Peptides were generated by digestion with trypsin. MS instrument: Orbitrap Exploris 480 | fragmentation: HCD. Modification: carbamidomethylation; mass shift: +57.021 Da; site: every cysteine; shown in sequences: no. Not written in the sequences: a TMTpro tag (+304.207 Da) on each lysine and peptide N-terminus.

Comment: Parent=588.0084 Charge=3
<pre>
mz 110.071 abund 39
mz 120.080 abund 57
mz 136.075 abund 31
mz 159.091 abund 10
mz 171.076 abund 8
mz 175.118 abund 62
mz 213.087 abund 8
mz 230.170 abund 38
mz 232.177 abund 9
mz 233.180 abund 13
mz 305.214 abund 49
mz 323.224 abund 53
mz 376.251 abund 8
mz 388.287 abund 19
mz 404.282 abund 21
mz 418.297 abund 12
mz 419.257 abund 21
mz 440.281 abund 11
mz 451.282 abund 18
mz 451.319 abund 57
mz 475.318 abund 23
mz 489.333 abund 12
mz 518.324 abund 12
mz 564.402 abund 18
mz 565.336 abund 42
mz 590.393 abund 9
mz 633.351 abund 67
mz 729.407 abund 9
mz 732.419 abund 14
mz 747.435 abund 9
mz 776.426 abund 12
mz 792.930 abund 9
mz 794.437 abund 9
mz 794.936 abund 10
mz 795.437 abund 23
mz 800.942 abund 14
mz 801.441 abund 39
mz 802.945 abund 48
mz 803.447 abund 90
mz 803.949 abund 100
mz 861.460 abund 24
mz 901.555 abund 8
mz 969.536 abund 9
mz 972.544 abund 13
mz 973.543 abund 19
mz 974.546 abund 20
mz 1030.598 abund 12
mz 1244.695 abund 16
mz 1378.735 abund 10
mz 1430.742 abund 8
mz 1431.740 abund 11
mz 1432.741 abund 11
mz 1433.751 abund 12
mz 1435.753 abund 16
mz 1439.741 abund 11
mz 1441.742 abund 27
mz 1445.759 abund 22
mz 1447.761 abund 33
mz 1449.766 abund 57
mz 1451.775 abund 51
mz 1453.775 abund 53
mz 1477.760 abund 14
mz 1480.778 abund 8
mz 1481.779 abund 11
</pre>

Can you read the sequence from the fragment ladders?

From precursor m/z 588.0084 and charge 3+, the neutral mass comes to 1761.003 Da.

Here is the y series, read from the C-terminus and starting from water plus a proton (19.018):
y1 175.118: +156.100 = R
y? 901.555: +726.437 = residues left unassigned
y? 1030.598: +129.043 = E
y? 1244.695: +214.097 = possibly D + V
Remaining mass between the last y ion and MH+: 517.32 = possibly G + R, or N + V, after taking off the terminal +304.21

b series | from N-terminus | start H+ (1.007):
b1 419.257: +418.250 = N with the terminal +304.21
b2 518.324: +99.067 = V
b3 633.351: +115.027 = D
b4 732.419: +99.068 = V
b5 861.460: +129.041 = E

From these steps alone: NVDVE{726.437}R.

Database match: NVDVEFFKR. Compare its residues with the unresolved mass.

The gap of 726.437 is FFK(tmtpro), calculated 726.439.
Whole peptide: calculated 1761.007 Da, measured 1761.003.

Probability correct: 0.99
Marked peaks:
- 175.118: y(1)
- 901.555: y(4)
- 451.282: y(4)++
- 1030.598: y(5)
- 565.336: y(6)++
- 1244.695: y(7)
- 419.257: b(1)
- 518.324: b(2)
- 633.351: b(3)
- 732.419: b(4)
- 861.460: b(5)
- 590.393: y(2)-NH3
- 120.080: F immonium
- 305.214: tag ion